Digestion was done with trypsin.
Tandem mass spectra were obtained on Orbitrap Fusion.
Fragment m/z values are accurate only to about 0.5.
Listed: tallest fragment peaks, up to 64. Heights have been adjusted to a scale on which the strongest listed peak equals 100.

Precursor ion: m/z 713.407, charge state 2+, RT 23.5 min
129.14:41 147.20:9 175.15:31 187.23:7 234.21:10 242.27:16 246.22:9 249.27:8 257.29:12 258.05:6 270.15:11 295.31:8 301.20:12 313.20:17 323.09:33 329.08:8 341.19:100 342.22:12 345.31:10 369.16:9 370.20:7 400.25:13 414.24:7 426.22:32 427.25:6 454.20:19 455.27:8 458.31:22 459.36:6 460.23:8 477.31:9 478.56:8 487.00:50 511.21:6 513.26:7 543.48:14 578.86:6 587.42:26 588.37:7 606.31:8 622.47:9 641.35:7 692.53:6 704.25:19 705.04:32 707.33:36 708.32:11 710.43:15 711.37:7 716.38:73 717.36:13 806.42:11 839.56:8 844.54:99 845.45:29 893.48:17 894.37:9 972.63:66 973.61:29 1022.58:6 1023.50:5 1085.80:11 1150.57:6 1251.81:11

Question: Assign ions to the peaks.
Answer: 175.15: y1 | 242.27: a3 | 246.22: y2 | 270.15: b3 | 313.20: a4 | 323.09: b4-H2O | 341.19: b4 | 345.31: y3 | 426.22: a5 | 454.20: b5 | 455.27: b5 isotope | 458.31: y4 | 459.36: y4 isotope | 487.00: y8++ | 543.48: y9++ | 578.86: y10++ | 587.42: y5 | 588.37: y5 isotope | 622.47: y11++ | 692.53: b7-H2O | 704.25: prec-H2O++ | 710.43: b7 | 711.37: b7 isotope | 716.38: y6 | 717.36: y6 isotope | 839.56: b8 | 844.54: y7 | 845.45: y7 isotope | 972.63: y8 | 973.61: y8 isotope | 1085.80: y9 | 1251.81: b12

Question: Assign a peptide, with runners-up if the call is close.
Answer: (-17.03)-QASAIKKEELVAR - very strong

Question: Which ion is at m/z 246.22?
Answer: The ion at m/z 246.22 is y2, corresponding to the last 2 residues (AR), charge 1+.

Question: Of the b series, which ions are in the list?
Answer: b3, b4, b5, b7, b8 and b12.